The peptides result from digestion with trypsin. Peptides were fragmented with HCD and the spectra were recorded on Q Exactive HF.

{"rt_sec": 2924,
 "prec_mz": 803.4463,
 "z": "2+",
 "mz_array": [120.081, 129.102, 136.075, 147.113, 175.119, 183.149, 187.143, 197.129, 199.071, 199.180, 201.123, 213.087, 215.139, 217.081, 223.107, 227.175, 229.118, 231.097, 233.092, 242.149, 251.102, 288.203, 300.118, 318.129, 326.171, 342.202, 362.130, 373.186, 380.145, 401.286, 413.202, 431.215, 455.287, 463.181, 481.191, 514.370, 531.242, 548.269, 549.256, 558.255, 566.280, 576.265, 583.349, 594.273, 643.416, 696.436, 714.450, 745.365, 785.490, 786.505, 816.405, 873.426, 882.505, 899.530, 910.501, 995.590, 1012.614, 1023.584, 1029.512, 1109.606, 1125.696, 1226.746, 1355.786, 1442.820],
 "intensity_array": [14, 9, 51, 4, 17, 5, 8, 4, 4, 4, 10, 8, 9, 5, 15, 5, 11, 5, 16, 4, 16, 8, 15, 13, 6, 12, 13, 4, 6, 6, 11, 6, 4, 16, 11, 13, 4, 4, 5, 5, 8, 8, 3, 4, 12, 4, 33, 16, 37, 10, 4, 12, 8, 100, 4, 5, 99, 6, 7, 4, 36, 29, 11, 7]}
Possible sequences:
- YSETLLNAAELILR | very strong
Mods: none
Formula: C72H120N18O23
Matched intensity: 79%
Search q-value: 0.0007
Measured neutral mass: 1604.878 Da
Order taken from the database: none
Fragment ions: immonium Y (136.08), y1 (175.12), int. TL-CO (187.14), int. TL-H2O (197.13), int. SE-H2O (199.07), int. LL-CO (199.18), int. ET-H2O (213.09), int. TL (215.14), int. SE (217.08), a2 (223.11), int. LL (227.18), int. ET (231.10), b2-H2O (233.09), b2 (251.10), y2 (288.20), int. SET-H2O (300.12), int. SET (318.13), b3-H2O (362.13), b3 (380.15), y3 (401.29), int. SETL (431.22), b4-H2O (463.18), b4 (481.19), y4 (514.37), a5 (566.28), b5-H2O (576.27), b5 (594.27), y5 (643.42), y6-H2O (696.44), y6 (714.45), y7 (785.49), y8-NH3 (882.51), y8 (899.53), y9-NH3 (995.59), y9 (1012.61), y10 (1125.70), y11 (1226.75), y12 (1355.79), y13 (1442.82)